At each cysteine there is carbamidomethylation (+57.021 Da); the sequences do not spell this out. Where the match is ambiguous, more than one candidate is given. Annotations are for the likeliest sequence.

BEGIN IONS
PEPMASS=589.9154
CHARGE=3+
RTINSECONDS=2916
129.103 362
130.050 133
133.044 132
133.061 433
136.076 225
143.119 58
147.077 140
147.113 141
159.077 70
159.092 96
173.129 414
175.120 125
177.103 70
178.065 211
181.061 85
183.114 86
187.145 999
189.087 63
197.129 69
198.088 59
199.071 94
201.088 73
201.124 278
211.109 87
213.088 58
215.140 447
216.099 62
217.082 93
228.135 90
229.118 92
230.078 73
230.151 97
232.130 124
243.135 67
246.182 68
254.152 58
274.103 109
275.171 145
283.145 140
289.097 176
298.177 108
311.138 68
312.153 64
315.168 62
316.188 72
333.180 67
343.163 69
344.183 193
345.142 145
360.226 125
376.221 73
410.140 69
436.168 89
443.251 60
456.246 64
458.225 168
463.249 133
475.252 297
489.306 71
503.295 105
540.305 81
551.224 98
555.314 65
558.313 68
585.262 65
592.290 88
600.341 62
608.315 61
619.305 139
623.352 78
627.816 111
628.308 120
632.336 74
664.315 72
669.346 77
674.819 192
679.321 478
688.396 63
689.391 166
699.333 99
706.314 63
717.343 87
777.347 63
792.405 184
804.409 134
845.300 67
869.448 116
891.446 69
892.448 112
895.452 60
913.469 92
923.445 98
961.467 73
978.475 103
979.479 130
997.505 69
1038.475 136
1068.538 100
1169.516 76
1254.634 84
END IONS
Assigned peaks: 147.113 (y1), 463.249 (y3), 232.130 (y3²⁺), 592.290 (y4), 679.321 (y5), 792.405 (y6), 923.445 (y7), 1038.475 (y8), 1169.516 (y9), 585.262 (y9²⁺), 289.097 (b2), 436.168 (b3), 845.300 (b6), 129.103 (y1-H2O), 133.044 (a1), 136.076 (immonium Y)
Candidates:
1. CQFYMDMLSECRK: 0.99
Mods: only the fixed ones
Theoretical neutral mass: 1766.7249 Da
Backbone bonds with an ion: 10 of 12
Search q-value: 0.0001
From protein: (thale cress) hypothetical protein (At5g64400, A0A178UEN0)
Position in protein: 124-136
Neutral mass: 1766.724 Da
Order taken from the database: C1-Q2, C11-R12

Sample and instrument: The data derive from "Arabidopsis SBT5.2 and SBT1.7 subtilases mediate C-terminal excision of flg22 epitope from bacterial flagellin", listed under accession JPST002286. Recorded for this sample: organism: Arabidopsis thaliana; strain: Columbia; material: submerged culture medium; genotype: wild type; medium: B5 liquid medium with 1% sucrose; extract: Lys-C/trypsin digest. Proteins were cut into peptides with trypsin. Acquisition details: instrument Q Exactive, fragmentation HCD.